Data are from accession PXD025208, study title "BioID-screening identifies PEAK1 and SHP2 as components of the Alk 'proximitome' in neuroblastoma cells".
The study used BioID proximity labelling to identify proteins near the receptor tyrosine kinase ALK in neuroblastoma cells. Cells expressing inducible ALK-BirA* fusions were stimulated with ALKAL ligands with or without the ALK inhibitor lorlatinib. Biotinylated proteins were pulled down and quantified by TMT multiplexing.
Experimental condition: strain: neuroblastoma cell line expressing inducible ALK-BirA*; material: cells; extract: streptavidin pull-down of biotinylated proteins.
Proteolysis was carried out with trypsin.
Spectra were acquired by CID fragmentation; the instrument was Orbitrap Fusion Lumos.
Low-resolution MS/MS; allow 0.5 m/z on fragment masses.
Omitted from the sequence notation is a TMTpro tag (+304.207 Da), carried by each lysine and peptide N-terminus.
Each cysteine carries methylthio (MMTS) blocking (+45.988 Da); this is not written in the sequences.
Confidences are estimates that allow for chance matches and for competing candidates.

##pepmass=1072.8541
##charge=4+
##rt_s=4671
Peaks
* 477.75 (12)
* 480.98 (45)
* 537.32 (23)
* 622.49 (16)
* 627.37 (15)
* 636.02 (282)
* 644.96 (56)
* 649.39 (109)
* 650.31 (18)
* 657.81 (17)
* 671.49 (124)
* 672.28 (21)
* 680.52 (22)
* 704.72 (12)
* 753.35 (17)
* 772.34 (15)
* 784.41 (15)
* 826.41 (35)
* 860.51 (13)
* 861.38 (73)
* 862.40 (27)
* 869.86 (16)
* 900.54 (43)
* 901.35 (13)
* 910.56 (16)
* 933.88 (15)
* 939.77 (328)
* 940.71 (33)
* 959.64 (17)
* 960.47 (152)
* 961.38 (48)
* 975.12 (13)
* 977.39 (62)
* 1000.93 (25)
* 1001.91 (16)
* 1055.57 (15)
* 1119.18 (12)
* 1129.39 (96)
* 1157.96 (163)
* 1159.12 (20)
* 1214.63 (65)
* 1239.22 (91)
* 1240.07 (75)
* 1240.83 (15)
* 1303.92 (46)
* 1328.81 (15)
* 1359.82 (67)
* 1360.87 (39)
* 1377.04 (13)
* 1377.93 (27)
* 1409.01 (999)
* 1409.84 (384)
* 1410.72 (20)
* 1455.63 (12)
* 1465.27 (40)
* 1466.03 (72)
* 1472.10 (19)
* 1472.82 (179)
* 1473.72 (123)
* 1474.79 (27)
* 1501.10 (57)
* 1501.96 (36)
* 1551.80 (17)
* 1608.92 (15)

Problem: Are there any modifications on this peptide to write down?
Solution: No, none.

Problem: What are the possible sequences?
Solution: TQDPDVINTALPIEYGPLVEEEEKVPVRPK
Certainty: near certain

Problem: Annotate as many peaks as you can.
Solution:
* 537.32 = b7++
* 636.02 = b9-H2O++
* 649.39 = b3
* 650.31 = b3 isotope
* 671.49 = b10-H2O++
* 861.38 = b5
* 862.40 = b5 isotope
* 900.54 = y5
* 901.35 = y5 isotope
* 939.77 = y19+++
* 960.47 = b6
* 961.38 = b6 isotope
* 977.39 = y20+++
* 1000.93 = y21+++
* 1129.39 = y14++
* 1157.96 = y15++
* 1239.22 = y16++
* 1303.92 = y17++
* 1359.82 = b10
* 1360.87 = b10 isotope
* 1409.01 = y19++
* 1465.27 = y20++
* 1472.82 = b11
* 1473.72 = b11 isotope
* 1501.10 = y21++

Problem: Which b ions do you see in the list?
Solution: b3, b5, b6, b7, b10 and b11.

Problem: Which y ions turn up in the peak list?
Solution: y5, y14, y15, y16, y17, y19, y20 and y21.

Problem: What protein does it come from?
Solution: ALK tyrosine kinase receptor (ALK, Q9UM73), residues 1387 to 1416.